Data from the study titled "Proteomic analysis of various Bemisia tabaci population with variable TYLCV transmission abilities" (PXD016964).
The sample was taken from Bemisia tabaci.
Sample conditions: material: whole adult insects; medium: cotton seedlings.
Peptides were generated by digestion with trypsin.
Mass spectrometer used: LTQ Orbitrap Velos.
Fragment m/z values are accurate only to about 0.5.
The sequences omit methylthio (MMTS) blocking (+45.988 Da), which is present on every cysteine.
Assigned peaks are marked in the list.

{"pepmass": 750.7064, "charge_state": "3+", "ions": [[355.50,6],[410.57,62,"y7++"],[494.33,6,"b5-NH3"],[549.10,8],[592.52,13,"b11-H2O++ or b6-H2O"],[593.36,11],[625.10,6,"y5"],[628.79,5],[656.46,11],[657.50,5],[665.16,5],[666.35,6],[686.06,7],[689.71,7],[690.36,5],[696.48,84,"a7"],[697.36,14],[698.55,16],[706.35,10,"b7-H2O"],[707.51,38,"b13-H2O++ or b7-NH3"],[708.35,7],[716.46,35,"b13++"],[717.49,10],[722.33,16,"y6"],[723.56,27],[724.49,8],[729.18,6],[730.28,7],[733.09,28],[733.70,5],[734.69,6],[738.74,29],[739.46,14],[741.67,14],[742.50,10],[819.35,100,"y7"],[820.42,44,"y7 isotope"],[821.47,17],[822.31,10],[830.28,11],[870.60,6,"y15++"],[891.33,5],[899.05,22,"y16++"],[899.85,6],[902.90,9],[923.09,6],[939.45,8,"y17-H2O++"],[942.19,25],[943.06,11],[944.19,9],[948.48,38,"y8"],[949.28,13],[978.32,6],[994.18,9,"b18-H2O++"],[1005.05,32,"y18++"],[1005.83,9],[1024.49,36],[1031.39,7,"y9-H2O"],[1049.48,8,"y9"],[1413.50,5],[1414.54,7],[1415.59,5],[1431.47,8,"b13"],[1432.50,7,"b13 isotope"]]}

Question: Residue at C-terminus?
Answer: Arginine, R.

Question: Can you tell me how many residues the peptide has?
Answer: The peptide has 20 residues.

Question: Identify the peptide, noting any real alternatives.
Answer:
1) QLIVGVNKM[Oxidation]DSTEPPYSEAR: 99%

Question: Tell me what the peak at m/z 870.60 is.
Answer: m/z 870.60 is assigned as y15++, that is, the last 15 residues (VNKMDSTEPPYSEAR), charge 2+.